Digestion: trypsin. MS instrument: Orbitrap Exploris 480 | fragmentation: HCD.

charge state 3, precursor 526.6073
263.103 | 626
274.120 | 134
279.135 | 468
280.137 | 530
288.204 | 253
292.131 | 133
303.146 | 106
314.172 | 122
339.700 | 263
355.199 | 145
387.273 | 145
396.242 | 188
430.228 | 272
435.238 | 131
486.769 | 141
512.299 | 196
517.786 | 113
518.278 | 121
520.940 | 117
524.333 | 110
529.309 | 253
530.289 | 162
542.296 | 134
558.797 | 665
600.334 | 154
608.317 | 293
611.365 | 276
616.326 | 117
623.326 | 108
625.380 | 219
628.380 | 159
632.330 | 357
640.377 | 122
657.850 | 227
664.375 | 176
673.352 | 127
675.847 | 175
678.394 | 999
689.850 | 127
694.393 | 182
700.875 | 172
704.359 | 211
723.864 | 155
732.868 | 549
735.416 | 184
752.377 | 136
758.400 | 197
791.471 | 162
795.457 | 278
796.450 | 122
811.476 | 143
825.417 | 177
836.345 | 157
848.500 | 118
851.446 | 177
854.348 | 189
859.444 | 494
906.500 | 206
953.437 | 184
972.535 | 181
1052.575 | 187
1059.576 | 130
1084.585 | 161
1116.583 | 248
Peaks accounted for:
558.80 y10++
732.87 y14++
859.44 y7+
632.33 y11++
611.37 y5+
430.23 y7++
288.20 y2+
1116.58 y10+
704.36 y13++
758.40 y6+
972.54 y8+
675.85 y12++
700.88 y14-CH4SO++
530.29 y9++
723.86 y14-H2O++
600.33 y11-CH4SO++
387.27 y3+
486.77 y8++
274.12 GSF-H2O internal
292.13 GSF internal
1059.58 y9+
520.94 parent-NH3+++
524.33 y4+
623.33 y11-H2O++
Matches: {"LGGSFGSLTM(ox)SHVIR": 0.99}
Elemental formula: C68H112N20O21S
Precursor mass error: -2.0 ppm
Intensity explained: 39%
Precursor neutral mass: 1576.800 Da